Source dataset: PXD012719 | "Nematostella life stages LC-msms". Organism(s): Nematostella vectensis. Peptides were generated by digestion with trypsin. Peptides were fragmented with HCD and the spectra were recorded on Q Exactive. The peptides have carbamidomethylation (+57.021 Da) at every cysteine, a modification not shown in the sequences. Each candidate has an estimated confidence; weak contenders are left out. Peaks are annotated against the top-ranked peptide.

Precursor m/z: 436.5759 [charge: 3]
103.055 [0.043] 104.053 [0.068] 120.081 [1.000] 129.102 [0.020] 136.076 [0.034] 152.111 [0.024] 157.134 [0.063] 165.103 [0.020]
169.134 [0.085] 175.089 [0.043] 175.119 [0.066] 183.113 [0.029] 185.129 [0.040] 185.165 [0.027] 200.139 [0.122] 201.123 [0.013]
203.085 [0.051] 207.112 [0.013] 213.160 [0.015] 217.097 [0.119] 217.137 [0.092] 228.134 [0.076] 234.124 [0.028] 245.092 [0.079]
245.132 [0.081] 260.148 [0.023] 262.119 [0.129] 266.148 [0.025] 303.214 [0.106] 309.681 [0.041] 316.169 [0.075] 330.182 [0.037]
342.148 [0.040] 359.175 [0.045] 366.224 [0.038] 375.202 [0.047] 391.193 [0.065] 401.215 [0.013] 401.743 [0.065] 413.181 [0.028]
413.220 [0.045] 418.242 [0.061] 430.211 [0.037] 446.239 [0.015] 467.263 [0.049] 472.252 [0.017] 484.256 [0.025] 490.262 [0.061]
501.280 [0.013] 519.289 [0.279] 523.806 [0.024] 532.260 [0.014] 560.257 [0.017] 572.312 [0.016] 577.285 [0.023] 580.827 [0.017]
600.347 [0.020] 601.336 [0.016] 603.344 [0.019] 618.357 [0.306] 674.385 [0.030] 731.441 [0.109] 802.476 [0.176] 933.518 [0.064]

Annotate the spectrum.
Imm-M (104.053), Imm-F (120.081), y1-H2O+ (129.102), y2++ (152.111), AI-CO internal (157.134), MA-CO internal (175.089), VT-H2O internal (183.113), AI internal (185.129), IV-CO internal (185.165), NL-CO internal (200.139), VT internal (201.123), MA internal (203.085), IV internal (213.160), LM-CO internal (217.137), NL internal (228.134), a2+ (234.124), b2-NH3+ (245.092), LM internal (245.132), y4++ (260.148), b2+ (262.119), y2+ (303.214), y5++ (309.681), LMA internal (316.169), NLM internal (359.175), y6++ (366.224), b3+ (375.202), y3-NH3+ (401.215), y7++ (401.743), y3+ (418.242), NLMA internal (430.211), y8++ (467.263), VTDR internal (472.252), y4-H2O+ (501.280), y4+ (519.289), y9++ (523.806), b5-NH3+ (560.257), b5+ (577.285), y10++ (580.827), y5-H2O+ (600.347), y5-NH3+ (601.336), y5+ (618.357), y6+ (731.441), y7+ (802.476), y8+ (933.518)

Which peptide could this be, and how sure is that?
1. FNLMAIVTDRK (very high)

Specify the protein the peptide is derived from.
UCH37-like C-terminal domain-containing protein (NEMVEDRAFT_v1g244748, A7SEQ2), residues 11 to 21.

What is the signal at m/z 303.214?
m/z: 303.214 | Ion: y2+ | Description: the last 2 residues (RK), charge 1+

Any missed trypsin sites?
Yes, 1: after R10.